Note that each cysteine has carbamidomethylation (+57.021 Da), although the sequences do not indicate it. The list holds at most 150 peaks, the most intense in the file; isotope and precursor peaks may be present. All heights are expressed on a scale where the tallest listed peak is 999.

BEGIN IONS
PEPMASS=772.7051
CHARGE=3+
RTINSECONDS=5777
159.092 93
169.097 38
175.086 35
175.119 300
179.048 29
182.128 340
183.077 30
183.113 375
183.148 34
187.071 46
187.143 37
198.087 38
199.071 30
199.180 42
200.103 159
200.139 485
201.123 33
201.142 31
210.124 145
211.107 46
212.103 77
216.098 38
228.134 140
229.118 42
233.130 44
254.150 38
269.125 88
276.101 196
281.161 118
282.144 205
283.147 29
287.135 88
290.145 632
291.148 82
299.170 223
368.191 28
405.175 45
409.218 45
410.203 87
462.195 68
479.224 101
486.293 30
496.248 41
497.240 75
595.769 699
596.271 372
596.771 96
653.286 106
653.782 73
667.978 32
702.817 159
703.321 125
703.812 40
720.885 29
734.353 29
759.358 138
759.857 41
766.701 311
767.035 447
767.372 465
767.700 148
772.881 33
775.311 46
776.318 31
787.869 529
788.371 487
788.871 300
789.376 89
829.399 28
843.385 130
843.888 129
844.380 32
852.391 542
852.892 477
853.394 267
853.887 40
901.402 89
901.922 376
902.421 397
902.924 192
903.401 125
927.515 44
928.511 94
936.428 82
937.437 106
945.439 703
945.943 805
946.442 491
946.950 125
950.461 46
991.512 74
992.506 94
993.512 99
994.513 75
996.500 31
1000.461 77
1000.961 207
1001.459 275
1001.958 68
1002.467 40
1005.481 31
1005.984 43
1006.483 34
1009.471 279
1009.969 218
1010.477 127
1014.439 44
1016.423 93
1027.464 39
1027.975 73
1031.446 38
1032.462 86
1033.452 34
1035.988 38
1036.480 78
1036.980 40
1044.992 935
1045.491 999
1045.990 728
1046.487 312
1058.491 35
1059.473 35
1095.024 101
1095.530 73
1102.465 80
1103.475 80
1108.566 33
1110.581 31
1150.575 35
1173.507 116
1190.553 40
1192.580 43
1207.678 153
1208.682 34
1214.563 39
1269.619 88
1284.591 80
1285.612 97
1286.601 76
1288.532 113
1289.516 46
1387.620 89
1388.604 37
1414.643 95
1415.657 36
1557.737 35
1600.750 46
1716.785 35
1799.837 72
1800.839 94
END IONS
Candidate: QVAQSVEGIVDAAQQACRDDR
ID confidence: very high
Modified residues: only the fixed ones
Formula: C92H154N32O36S
Error: +0.5 ppm
Explained intensity: 78%
Bonds covered: 13 of 20
Protein: TLN (MEDL_3174, A0A8S3Q0V7)
Location: 681-701
Measured neutral mass: 2315.093 Da
Residues the ladder does not order: Q1-V2, A12-R18
Peak assignments: 175.119 y1 | 187.071 int(EG) | 198.087 int(QS-H2O) | 200.103 int(AQ) | 200.139 a2 | 201.123 int(VE-CO) | 201.142 a2 M+1 | 210.124 b2-H2O | 211.107 b2-NH3 | 216.098 int(QS) | 228.134 b2 | 229.118 int(VE) | 269.125 int(AQS-H2O) | 281.161 b3-H2O | 282.144 b3-NH3 | 283.147 b3-NH3 M+1 | 287.135 int(AQS) | 290.145 y2 | 291.148 y2 M+1 | 299.170 b3 | 405.175 y3 | 409.218 b4-H2O | 410.203 b4-NH3 | 496.248 b5-H2O | 497.240 b5-NH3 | 595.769 y10^2+ | 596.271 y10^2+ M+1 | 596.771 y10^2+ M+2 | 653.286 y11^2+ | 653.782 y11^2+ M+1 | 702.817 y12^2+ | 703.321 y12^2+ M+1 | 759.358 y13^2+ | 759.857 y13^2+ M+1 | 766.701 precursor-H2O^3+ | 767.035 precursor-H2O^3+ M+1 | 767.372 precursor-H2O^3+ M+2 | 767.700 precursor-H2O^3+ M+3 | 775.311 y6-NH3 | 776.318 y6-NH3 M+1 | 787.869 y14^2+ | 788.371 y14^2+ M+1 | 788.871 y14^2+ M+2 | 789.376 y14^2+ M+3 | 843.385 y15-H2O^2+ | 843.888 y15-H2O^2+ M+1 | 852.391 y15^2+ | 852.892 y15^2+ M+1 | 853.394 y15^2+ M+2 | 901.922 y16^2+ | 902.421 y16^2+ M+1 | 902.924 y16^2+ M+2 | 936.428 y17-H2O^2+ | 945.439 y17^2+ | 945.943 y17^2+ M+1 | 946.442 y17^2+ M+2 | 946.950 y17^2+ M+3 | 1000.461 y18-H2O^2+ | 1000.961 y18-NH3^2+ | 1001.459 y18-NH3^2+ M+1 | 1001.958 y18-NH3^2+ M+2 | 1002.467 y18-NH3^2+ M+3 | 1009.471 y18^2+ | 1009.969 y18^2+ M+1 | 1010.477 y18^2+ M+2 | 1035.988 y19-H2O^2+ | 1036.480 y19-NH3^2+ | 1036.980 y19-NH3^2+ M+1 | 1044.992 y19^2+ | 1045.491 y19^2+ M+1 | 1045.990 y19^2+ M+2 | 1046.487 y19^2+ M+3 | 1102.465 y9-NH3 | 1103.475 y9-NH3 M+1 | 1108.566 b11-H2O | 1173.507 y10-NH3 | 1288.532 y11-NH3

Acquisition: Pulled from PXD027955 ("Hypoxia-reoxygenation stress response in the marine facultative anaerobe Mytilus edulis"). The analysed material came from Mytilus edulis. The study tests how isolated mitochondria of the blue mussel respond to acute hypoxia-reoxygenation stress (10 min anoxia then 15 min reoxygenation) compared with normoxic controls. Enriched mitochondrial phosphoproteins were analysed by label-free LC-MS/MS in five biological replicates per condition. Protease: trypsin. The instrument used was Q Exactive.